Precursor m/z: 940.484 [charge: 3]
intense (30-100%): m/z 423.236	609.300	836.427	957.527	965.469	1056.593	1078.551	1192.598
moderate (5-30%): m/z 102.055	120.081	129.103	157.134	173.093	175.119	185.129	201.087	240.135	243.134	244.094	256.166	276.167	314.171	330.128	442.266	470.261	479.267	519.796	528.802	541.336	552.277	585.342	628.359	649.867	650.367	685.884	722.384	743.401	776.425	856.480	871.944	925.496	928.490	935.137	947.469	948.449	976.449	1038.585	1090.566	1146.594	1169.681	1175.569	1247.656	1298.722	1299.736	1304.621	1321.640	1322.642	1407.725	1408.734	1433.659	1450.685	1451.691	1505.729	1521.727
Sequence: LAEKVSDITVLEAEENIENLGEFTR - almost certain
Mods: none; Calculated monoisotopic mass: 2818.4236 Da; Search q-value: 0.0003; Taxon: Cellulophaga lytica; Order taken from the database: L1-A2, S6-D7
Assigned peaks: immonium E 102.055, immonium F 120.081, a2 157.134, internal AE-CO 173.093, y1 175.119, b2 185.129, internal AE 201.087, internal LE 243.134, internal EN 244.094, y2 276.167, b3 314.171, internal EAE 330.128, y3 423.236, b4 442.266, b9-H2O(2+) 470.261, b9(2+) 479.267, b10-H2O(2+) 519.796, b10(2+) 528.802, b5 541.336, y4 552.277, b11(2+) 585.342, y5 609.300, b12(2+) 649.867, b12(2+)+i 650.367, y6 722.384, b7 743.401, y7 836.427, b8 856.480, y8-NH3 948.449, b9 957.527, y8 965.469, b10-H2O 1038.585, b10 1056.593, y9 1078.551, b11 1169.681, y10-NH3 1175.569, y10 1192.598, b12 1298.722, b12+i 1299.736, y11-NH3 1304.621, y11 1321.640, y11+i 1322.642, y12-NH3 1433.659, y12 1450.685, y12+i 1451.691, y13 1521.727

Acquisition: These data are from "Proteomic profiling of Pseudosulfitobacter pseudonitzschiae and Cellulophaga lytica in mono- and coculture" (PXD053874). The study's record names Cellulophaga lytica and Pseudosulfitobacter pseudonitzschiae. Experimental condition: material: cells from agar colonies; medium: RMAR agar (1.2% agar). The digesting enzyme was trypsin. Measured on Orbitrap Exploris 480 (HCD).